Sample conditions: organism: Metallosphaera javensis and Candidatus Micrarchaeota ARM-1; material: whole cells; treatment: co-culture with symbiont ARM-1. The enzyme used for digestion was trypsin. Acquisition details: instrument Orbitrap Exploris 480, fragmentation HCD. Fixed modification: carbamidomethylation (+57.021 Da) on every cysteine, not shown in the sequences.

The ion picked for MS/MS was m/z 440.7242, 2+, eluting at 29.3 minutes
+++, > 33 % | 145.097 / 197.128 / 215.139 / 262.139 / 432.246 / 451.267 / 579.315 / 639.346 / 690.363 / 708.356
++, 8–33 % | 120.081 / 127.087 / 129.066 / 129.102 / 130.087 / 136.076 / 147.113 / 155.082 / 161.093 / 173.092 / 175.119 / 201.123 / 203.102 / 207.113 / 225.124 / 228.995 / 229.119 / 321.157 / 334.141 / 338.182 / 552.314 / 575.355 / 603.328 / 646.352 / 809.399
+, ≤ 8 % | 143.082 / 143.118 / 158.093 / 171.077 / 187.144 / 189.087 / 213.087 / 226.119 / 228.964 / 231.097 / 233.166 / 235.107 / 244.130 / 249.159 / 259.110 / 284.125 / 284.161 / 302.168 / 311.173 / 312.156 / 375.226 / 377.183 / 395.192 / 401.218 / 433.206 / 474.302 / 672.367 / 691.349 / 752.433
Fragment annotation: 147.113 y_1 +K, 262.139 y_2 +D, 375.226 y_3 +L, 432.246 y_4 +G, 579.315 y_5 +F, 708.356 y_6 +E, 809.399 y_7 +T, 173.092 b_2 +AT, 129.102 y_1-18, 130.087 y_1-17, 244.130 y_2-18, 155.082 b_2-18, 284.125 b_3-18, 145.097 a_2, 334.141 internal EFG, 433.206 internal FGLD, 120.081 immonium F
Best hit: ATEFGLDK, 99%
Mods: none; Molecular formula: C39H61N9O14; Theoretical neutral mass: 879.4338 Da; Mass error: +0.1 ppm; Intensity explained: 37%; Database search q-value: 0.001; Observed mass: 879.434 Da; Order taken from the database: none